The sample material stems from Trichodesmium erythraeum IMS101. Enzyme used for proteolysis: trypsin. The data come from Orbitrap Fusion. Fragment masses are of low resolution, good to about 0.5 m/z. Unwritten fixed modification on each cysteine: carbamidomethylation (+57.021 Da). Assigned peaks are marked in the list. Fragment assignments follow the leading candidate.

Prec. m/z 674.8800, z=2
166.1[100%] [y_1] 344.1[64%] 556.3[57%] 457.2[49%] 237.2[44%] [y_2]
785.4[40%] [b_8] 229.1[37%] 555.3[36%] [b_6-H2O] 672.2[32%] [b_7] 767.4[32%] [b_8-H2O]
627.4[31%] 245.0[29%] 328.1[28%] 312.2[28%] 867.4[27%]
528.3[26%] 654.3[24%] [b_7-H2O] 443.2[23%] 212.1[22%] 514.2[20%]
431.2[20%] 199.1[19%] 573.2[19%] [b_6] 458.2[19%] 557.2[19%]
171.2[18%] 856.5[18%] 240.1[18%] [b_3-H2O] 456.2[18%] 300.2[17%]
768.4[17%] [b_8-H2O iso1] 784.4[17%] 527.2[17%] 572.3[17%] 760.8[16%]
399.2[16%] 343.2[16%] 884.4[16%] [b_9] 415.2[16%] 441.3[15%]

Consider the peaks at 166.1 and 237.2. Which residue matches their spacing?
The interval measures 71.1 and matches alanine (A), residue mass 71.0.

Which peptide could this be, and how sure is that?
VGTAPFVLVVEAF
Assignment confidence: very strong, 99%

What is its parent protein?
Transketolase-like (Tery_0721, Q118C1), residues 565 to 577.

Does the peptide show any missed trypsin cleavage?
The peptide contains none.

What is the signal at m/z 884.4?
That's b_9 at m/z 884.4, in other words the first 9 residues (VGTAPFVLV), charge 1+.

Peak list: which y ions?
y1 and y2.